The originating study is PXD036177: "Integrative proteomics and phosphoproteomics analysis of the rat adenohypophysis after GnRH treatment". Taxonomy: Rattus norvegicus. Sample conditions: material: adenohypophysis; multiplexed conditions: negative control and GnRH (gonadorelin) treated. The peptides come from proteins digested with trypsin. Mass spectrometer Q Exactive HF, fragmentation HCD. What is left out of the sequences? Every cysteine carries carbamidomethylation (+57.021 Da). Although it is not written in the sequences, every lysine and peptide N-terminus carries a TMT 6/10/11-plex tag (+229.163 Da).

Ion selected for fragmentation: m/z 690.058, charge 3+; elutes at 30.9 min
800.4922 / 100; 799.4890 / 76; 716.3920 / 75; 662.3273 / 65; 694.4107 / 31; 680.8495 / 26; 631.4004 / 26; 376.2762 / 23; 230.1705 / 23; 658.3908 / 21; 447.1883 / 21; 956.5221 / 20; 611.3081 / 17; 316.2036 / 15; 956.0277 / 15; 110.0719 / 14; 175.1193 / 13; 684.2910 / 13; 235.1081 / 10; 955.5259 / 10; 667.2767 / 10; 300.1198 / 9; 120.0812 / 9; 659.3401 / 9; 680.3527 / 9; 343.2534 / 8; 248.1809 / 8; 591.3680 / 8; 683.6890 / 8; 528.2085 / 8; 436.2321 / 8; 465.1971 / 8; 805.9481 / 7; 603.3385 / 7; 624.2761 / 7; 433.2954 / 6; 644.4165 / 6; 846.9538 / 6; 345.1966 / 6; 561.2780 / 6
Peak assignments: 230.17 -> intact tag, 343.25 -> b1, 376.28 -> y1, 603.34 -> b6²⁺, 805.95 -> y10²⁺, 846.95 -> b11²⁺
ID: LDCKTEVSVSDK (prob. 90%)
Chemical formula: C80[13C]12H157N18[15N]3O29S | Calculated monoisotopic mass: 2067.1490 Da | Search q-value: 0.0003 | Protein: N-acylneuraminate cytidylyltransferase (Cmas, P69060) | Location: 337-348 | Organism: Rattus norvegicus | Measured neutral mass: 2067.152 Da | Order not fixed by the main ion series: C3-E6, V7-D11